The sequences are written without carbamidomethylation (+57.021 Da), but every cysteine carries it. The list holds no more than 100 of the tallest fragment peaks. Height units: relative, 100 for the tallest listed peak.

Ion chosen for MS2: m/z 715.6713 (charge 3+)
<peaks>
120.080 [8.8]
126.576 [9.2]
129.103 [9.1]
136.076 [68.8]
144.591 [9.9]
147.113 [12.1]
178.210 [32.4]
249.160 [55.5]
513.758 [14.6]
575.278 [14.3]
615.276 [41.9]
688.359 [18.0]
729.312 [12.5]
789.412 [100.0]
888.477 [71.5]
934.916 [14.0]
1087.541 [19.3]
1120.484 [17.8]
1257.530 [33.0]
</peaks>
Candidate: YLDGGHASGFN(+0.98)HVTINAGGEK
Conf.: favoured, 75%
Precursor neutral mass: 2143.992 Da
Ions assigned: 789.412 = y8 | 888.477 = y9 | 136.076 = imm Y | 249.160 = a2 | 1257.530 = b12 | 688.359 = y7 | 1120.484 = b11 | 575.278 = y6 | 934.916 = y19 2+ | 147.113 = y1 | 129.103 = y1-H2O | 120.080 = imm F

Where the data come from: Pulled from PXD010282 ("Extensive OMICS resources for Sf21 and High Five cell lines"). The study's record names Spodoptera frugiperda and Trichoplusia ni. Recorded for this sample: strain: High Five; material: cells; extract: tryptic peptides, high pH reversed-phase prefractionated; method: MaxQuant Andromeda peak list, HCD FTMS. Digestion was done with trypsin. Peaks come from MaxQuant's processed lists, in which most multiply charged fragments are given as 1+.